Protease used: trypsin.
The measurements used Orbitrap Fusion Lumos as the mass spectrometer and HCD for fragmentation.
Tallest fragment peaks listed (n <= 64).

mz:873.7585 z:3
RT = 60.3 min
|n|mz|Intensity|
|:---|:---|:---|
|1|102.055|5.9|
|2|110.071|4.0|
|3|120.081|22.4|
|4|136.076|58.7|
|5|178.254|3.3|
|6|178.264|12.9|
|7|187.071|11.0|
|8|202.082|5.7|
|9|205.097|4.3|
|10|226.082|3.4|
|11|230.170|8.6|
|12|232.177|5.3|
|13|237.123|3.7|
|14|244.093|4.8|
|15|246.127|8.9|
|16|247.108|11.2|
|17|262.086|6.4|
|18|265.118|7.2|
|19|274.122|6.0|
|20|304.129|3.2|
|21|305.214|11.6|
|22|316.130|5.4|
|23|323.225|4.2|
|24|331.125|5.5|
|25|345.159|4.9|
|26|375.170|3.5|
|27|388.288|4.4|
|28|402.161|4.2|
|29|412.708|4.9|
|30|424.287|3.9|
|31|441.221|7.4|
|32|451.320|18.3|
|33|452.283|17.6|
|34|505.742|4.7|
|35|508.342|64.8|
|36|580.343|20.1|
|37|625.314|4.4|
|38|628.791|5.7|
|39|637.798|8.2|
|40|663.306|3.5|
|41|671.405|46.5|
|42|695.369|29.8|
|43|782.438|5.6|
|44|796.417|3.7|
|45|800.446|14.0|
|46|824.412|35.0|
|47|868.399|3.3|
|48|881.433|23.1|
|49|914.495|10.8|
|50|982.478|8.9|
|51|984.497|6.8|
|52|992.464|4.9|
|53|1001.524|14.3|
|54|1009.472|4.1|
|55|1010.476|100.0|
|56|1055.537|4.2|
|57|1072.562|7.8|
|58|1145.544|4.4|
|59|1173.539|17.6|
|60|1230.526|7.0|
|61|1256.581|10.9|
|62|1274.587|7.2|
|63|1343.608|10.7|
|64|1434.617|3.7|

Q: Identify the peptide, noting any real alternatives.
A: (+304.21)-FQDEGEYTC(+57.02)LASNEYGK(+304.21)
Confidence: firm, 99%

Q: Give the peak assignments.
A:
1010.476 → b6
508.342 → y2
136.076 → imm. Y
671.405 → y3
824.412 → b4
695.369 → b3
881.433 → b5
120.081 → imm. F
580.343 → b2
451.320 → y1
1173.539 → b7
452.283 → b1
1001.524 → y6
800.446 → y4
305.214 → cleaved tag
247.108 → internal YT-H2O
187.071 → internal EG
1256.581 → b8-H2O
914.495 → y5
246.127 → internal C(+57.02)L-CO
982.478 → a6
1072.562 → y7
1274.587 → b8
265.118 → internal YT
984.497 → y6-NH3
262.086 → internal TC(+57.02)
274.122 → internal C(+57.02)L
102.055 → imm. E
202.082 → internal SN
782.438 → y4-H2O
331.125 → internal SNE
345.159 → internal C(+57.02)LA
992.464 → b6-H2O
244.093 → internal QD
1145.544 → a7
1055.537 → y7-NH3
402.161 → internal ASNE
424.287 → a1
796.417 → a4
237.123 → internal YT-CO
1434.617 → b9
375.170 → internal TC(+57.02)L

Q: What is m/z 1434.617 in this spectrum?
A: Peak m/z 1434.617 -> b9: the first 9 residues (FQDEGEYTC), charge 1+.

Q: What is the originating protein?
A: Titin (Ttn, A2ASS6), residues 3573 to 3589.